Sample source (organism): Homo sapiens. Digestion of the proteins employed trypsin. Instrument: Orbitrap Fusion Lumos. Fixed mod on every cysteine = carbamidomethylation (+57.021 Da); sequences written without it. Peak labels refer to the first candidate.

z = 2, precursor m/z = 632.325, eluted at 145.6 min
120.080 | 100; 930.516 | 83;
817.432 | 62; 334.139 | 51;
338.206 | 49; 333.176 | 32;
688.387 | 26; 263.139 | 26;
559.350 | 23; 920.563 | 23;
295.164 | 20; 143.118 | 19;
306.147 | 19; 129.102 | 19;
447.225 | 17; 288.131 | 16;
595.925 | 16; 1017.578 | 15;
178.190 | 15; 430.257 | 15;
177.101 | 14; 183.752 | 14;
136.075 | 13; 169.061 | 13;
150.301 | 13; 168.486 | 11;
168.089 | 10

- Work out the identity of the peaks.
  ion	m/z
imm F	120.08
y1-H2O	129.10
b2-H2O	169.06
a3	306.15
y3	333.18
b3	334.14
b4	447.23
y5	559.35
y6	688.39
y7	817.43
y8	930.52

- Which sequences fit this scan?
  (ac)-SGFLEELLGEK [0.99]